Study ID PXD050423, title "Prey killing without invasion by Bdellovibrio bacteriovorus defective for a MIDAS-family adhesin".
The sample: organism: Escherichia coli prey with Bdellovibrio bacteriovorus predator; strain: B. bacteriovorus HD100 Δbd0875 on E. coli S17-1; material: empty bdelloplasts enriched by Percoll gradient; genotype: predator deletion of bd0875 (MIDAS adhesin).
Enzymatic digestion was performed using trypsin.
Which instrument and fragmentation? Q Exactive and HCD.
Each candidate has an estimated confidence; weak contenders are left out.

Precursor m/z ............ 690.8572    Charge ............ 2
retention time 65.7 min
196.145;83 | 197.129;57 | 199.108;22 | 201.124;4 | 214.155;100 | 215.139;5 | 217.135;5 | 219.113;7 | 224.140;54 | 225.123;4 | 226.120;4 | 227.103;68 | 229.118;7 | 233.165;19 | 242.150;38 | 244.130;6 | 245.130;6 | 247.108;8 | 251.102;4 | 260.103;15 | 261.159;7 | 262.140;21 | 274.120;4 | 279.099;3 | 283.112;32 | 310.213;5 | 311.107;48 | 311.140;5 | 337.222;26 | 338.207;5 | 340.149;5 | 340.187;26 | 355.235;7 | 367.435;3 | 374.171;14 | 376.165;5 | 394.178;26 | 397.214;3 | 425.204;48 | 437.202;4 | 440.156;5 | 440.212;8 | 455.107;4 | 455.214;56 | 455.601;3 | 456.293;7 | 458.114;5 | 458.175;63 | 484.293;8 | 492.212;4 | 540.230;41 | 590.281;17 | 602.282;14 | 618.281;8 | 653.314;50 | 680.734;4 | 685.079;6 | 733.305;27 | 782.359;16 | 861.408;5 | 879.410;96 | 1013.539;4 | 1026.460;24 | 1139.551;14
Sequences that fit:
  QIIFPEIDYDK - secure
Formula: C65H97N13O20
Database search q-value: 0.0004
Peptide ends: one end was not made by the enzyme
Annotated peaks:
- 199.11: internal-PE-28
- 201.12: internal-ID-28
- 214.16: a2
- 217.14: internal-FP-28
- 224.14: b2-18
- 225.12: b2-17
- 227.10: internal-PE
- 229.12: internal-ID
- 233.17: internal-IF-28
- 242.15: b2
- 244.13: y2-18
- 245.13: internal-FP
- 251.10: internal-DY-28
- 261.16: internal-IF
- 262.14: y2
- 279.10: internal-DY
- 337.22: b3-18
- 338.21: b3-17
- 340.19: internal-PEI
- 355.24: b3
- 374.17: internal-FPE
- 425.20: y3
- 440.21: y7^2
- 455.21: internal-PEID
- 484.29: b4-18
- 540.23: y4
- 618.28: internal-PEIDY
- 653.31: y5
- 733.31: internal-PEIDYD
- 782.36: y6
- 861.41: y7-18
- 879.41: y7
- 1139.55: y9